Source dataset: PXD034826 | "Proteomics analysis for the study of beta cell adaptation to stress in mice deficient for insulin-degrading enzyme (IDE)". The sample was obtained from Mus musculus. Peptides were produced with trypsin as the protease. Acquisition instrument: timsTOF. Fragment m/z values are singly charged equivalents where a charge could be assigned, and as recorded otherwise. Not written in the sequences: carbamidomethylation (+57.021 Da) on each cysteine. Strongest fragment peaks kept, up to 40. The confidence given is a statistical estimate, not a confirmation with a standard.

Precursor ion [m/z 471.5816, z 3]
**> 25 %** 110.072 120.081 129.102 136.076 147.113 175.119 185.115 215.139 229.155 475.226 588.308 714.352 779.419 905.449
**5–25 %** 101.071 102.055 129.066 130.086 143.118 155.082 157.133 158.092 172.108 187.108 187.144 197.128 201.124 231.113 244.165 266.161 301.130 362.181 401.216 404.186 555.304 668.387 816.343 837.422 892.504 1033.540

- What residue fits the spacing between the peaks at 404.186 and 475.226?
  It works out to 71.040, which fits alanine (A) (residue mass 71.037).

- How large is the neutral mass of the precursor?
  The m/z less the proton mass (1.00728), all multiplied by 3, is 1411.723 Da.

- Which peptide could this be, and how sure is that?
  {"EIHKPGYLANDR": "99%"}

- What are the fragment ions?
  102.06  a1
110.07  immonium H
136.08  immonium Y
155.08  internal PG
158.09  y1-NH3
175.12  y1
215.14  a2
266.16  internal HK
362.18  b3-H2O
404.19  y3
475.23  y4
588.31  y5
905.45  y8
1033.54  y9

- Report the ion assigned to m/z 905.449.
  Ion: y8. m/z: 905.449. Corresponds to the last 8 residues (PGYLANDR), charge 1+.

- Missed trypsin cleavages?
  None.

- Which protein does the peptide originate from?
  Radixin (Rdx, P26043), residues 140 to 151.